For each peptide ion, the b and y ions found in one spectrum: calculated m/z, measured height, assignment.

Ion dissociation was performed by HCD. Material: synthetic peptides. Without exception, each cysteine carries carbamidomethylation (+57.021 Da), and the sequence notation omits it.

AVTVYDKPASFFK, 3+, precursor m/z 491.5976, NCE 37
147.113 23 y1
171.113 41 b2
272.160 7 b3
294.181 21 y2
348.689 6 y6++
412.737 6 y7++
441.250 8 y3
470.250 2 y8++
528.282 16 y4
551.782 17 y9++
599.319 11 y5
601.316 5 y10++
651.840 2 y11++
696.372 100 y6
824.466 22 y7
939.493 19 y8
1102.557 25 y9

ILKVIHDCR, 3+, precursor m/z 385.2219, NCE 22
227.175 9 b2
294.121 6 y4++
335.150 20 y2
350.663 5 y5++
352.745 2 b6++
400.198 10 y6++
410.258 2 b7++
450.177 9 y3
454.339 2 b4
464.245 100 y7++
520.787 76 y8++
587.235 11 y4
700.320 12 y5
799.388 9 y6

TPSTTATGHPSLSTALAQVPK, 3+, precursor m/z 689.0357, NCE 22
199.108 38 b2
244.166 88 y2
286.140 12 b3
343.234 12 y3
387.187 6 b4
427.704 19 b9++
471.293 6 y4
519.746 6 b11++
542.330 19 y5
576.288 25 b12++
606.353 94 y12++
619.804 19 b13++
670.328 6 b14++
703.394 12 y14++
705.847 25 b15++
726.451 12 y7
753.917 19 y15++
762.389 12 b16++
789.436 44 y16++
797.907 6 b17++
827.499 6 y8
839.960 56 y17++
854.400 44 b9
861.936 31 b18++
890.484 31 y18++
911.471 25 b19++
914.531 19 y9
934.000 100 y19++
1027.615 6 y10
1211.699 19 y12

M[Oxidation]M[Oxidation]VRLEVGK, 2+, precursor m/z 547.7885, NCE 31
147.113 47 y1
204.134 100 y2
295.078 8 b2
303.203 55 y3
396.691 17 b6++
432.245 7 y4
446.225 5 b7++
474.271 8 y8++
545.329 7 y5
550.248 2 b4
663.332 2 b5
792.374 51 b6
800.499 18 y7
891.443 38 b7
947.534 2 y8
948.464 26 b8

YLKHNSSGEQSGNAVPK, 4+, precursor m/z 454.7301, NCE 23
147.113 7 y1
207.639 1 y4++
244.166 100 y2
264.661 5 y5++
277.155 5 b2
293.171 3 y6++
328.679 1 b5++
336.687 8 y7++
339.498 2 b9+++
343.234 19 y3
372.195 3 b6++
382.184 6 b10+++
411.195 5 b11+++
414.271 30 y4
444.222 12 b8++
468.216 7 b13+++
491.895 14 b14+++
508.743 71 b9++
513.922 2 y15+++
528.314 26 y5
572.773 51 b10++
585.336 37 y6
616.289 10 b11++
644.799 13 b12++
656.352 3 b5
672.367 31 y7
701.821 30 b13++
737.339 19 b14++

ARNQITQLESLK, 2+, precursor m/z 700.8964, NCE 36
147.113 88 y1
228.146 9 b2
260.197 40 y2
342.188 10 b3
342.693 9 b6++
347.229 58 y3
406.722 21 b7++
463.264 17 b8++
470.247 17 b4
476.271 18 y4
527.786 2 b9++
571.302 2 b10++
583.331 42 b5
589.356 13 y5
684.379 32 b6
717.414 5 y6
812.437 100 b7
818.462 18 y7
925.521 37 b8
931.546 6 y8
1054.564 68 b9
1141.596 55 b10
1254.680 17 b11

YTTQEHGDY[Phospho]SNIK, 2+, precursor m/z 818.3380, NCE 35
147.113 67 y1
260.197 35 y2
265.118 33 b2
374.240 8 y3
461.272 7 y4
507.208 30 y8++
623.267 7 b5
686.282 40 y11++
704.302 32 y5
736.806 21 y12++
760.326 18 b6
819.328 16 y6
876.350 100 y7
932.374 22 b8
1013.409 73 y8
1142.451 8 y9
1175.404 6 b9
1376.479 37 b11

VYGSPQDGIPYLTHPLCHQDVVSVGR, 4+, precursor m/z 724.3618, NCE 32
175.119 8 y1
232.140 5 y2
263.139 34 b2
320.160 18 b3
331.209 3 y3
407.193 9 b4
418.241 13 y4
430.235 1 y8++
498.765 4 y9++
501.921 1 y13+++
504.245 1 b5
517.309 16 y5
573.298 2 y15+++
578.780 4 y10++
616.378 15 y6
635.322 2 y11++
660.004 22 y17+++
683.848 42 y12++
731.405 16 y7
752.378 12 y13++
755.048 2 y20+++
802.902 10 y14++
813.402 1 b15++
830.085 20 y22+++
859.463 22 y8
888.436 1 b24+++
917.436 2 b9
932.457 3 y25+++
940.975 8 y16++
989.502 100 y17++
996.522 6 y9
1046.044 1 y18++
1074.555 8 y19++
1132.068 11 y20++
1156.553 6 y10
1196.097 2 y21++
1269.637 4 y11
1366.690 27 y12
1503.749 2 y13

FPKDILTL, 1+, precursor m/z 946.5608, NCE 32
233.150 3 y2
245.128 29 b2
373.223 33 b3
488.250 94 b4
601.334 100 b5
702.440 12 y6
714.419 100 b6
799.492 15 y7
815.466 40 b7